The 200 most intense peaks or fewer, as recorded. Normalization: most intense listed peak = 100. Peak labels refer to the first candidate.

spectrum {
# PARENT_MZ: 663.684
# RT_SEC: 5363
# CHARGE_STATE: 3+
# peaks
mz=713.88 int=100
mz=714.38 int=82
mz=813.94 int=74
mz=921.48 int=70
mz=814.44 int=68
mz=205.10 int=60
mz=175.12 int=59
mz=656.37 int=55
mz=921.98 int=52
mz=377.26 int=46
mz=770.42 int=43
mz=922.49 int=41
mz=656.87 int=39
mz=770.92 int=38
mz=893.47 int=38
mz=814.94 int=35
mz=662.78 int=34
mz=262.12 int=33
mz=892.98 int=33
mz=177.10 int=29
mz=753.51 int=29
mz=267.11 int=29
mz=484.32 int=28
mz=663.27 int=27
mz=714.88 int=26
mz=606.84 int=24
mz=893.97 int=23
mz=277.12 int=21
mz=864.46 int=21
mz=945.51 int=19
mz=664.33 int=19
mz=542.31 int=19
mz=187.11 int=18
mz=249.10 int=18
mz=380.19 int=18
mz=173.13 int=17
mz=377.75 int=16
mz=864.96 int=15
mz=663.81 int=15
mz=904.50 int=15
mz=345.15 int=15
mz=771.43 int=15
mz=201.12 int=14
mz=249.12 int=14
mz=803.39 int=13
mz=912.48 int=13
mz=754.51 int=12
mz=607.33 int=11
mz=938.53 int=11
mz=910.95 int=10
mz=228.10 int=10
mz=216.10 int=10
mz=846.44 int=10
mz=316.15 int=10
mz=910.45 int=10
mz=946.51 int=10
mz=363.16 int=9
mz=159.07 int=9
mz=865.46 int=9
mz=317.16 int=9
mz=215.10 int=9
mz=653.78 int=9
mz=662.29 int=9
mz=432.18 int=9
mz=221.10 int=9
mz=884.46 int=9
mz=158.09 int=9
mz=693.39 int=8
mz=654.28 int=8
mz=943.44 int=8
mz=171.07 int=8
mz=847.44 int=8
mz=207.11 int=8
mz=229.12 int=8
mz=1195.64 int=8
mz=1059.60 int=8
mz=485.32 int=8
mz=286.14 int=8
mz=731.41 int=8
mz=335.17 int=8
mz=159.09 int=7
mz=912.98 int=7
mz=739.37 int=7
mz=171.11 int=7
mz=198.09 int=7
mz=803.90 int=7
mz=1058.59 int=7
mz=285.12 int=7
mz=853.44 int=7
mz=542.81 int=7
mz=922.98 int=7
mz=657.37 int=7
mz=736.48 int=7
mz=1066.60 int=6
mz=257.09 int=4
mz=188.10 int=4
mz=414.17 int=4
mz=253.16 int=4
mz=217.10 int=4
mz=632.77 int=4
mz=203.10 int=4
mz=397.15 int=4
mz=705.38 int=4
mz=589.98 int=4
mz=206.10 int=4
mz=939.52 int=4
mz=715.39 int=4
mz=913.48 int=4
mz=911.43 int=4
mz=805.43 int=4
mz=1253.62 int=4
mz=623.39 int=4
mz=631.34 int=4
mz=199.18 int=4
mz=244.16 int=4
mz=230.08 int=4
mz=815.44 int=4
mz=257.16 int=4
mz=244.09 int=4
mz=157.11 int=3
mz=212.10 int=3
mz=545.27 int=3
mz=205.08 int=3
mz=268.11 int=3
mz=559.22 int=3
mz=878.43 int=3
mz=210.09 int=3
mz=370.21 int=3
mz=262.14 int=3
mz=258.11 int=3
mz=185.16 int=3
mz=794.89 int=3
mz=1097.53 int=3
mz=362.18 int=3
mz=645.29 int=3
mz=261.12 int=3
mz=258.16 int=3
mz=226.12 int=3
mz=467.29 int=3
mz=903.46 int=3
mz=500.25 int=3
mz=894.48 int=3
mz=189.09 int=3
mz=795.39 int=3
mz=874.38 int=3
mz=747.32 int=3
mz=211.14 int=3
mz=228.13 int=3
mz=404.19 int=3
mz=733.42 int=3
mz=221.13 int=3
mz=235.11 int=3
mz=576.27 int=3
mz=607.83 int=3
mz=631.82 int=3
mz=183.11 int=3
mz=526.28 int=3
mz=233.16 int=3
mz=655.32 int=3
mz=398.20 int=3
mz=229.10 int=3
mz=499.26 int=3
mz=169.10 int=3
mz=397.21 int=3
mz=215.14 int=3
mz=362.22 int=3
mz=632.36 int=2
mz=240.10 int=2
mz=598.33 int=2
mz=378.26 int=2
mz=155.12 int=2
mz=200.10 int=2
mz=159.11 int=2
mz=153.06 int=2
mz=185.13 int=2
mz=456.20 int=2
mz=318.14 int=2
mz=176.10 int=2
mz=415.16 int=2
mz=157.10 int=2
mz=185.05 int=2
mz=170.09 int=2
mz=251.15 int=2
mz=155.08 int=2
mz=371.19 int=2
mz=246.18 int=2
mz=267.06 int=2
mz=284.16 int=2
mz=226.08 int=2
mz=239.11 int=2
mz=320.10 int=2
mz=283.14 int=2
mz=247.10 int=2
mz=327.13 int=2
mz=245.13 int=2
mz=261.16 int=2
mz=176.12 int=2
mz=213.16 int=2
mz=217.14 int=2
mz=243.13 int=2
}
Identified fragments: none made
Rank 1: unidentified
Measured neutral mass: 1988.030 Da

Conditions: The sample was digested using trypsin. The spectra were recorded on Q Exactive.